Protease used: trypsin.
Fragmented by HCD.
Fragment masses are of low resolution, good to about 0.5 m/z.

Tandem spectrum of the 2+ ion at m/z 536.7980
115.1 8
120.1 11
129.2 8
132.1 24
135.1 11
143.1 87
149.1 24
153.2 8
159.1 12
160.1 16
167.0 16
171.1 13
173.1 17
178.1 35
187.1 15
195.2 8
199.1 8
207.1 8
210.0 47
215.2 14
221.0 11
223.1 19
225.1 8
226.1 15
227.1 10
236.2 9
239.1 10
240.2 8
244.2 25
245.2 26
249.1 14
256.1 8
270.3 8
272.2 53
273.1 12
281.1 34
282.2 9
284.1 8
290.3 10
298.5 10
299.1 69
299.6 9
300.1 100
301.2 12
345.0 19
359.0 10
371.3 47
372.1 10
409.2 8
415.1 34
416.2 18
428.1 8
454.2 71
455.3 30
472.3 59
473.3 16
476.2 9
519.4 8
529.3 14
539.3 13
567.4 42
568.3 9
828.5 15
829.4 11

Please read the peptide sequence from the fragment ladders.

The precursor ion at m/z 536.7980 carries charge 2+, so its neutral mass is 1071.581 Da.

b-ion series, N-terminus onward, starting at 1.007 (a proton):
b1 171.1: +170.1 = L/I with the terminal +57.02
b2 300.1: +129.0 = E
b3 371.3: +71.2 = A
b4 472.3: +101.0 = T
b ion 828.5: +356.2 = an open gap
Whole peptide (MH+, less water) minus the last b ion: 226.1 = maybe E + P, or L/I + L/I; order not shown

Sequence with mass gaps: (cam)-LEAT[356.2 Da][226.1 Da]. L stands for leucine or isoleucine, which have the same mass.

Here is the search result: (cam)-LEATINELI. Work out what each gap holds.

Gap 356.2 -> INE (356.170)
Gap 226.1 -> LI (226.168)
Calculated mass 1071.581 Da; observed 1071.581 Da.

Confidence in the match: probable
Peak assignments:
115.1	y1-NH3
132.1	y1
143.1	a1
171.1	b1
245.2	y2
272.2	a2
300.1	b2
371.3	b3
372.1	b3 isotope
454.2	b4-H2O
455.3	b4-H2O isotope
472.3	b4
473.3	b4 isotope
567.4	b5-H2O
568.3	b5-H2O isotope
828.5	b7